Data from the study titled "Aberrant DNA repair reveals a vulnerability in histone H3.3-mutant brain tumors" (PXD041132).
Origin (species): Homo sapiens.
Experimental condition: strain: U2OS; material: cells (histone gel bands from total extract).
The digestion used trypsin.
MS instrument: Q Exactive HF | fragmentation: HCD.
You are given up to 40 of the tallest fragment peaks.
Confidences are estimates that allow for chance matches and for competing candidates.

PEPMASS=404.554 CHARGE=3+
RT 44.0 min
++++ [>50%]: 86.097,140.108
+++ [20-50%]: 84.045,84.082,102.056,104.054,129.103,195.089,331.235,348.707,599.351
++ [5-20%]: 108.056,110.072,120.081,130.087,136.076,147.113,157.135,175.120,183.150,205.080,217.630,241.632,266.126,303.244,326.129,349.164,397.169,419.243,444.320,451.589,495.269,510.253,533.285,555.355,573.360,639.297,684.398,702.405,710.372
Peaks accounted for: 147.113 y(1) +K, 331.235 y(2) +K[Propionyl], 444.320 y(3) +I, 573.360 y(4) +E, 702.405 y(5) +E, 326.129 b(3) +MGH, 397.169 b(4) +A, 510.253 b(5) +L, 639.297 b(6) +E, 129.103 y(1)-H2O, 130.087 y(1)-NH3, 555.355 y(4)-H2O, 684.398 y(5)-H2O, 195.089 int(GH), 266.126 int(GHA), 84.045 imm. E-H2O, 84.082 imm. K-NH3, 86.097 imm. L/I, 102.056 imm. E, 104.054 imm. M, 110.072 imm. H
ID: MGHALEEIK[Propionyl]K (prob. 90%)
Mods: propionylation on K9; Chemical formula: C53H90N14O16S; Theoretical neutral mass: 1210.6380 Da; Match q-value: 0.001; Protein's organism: Homo sapiens; Neutral mass: 1210.640 Da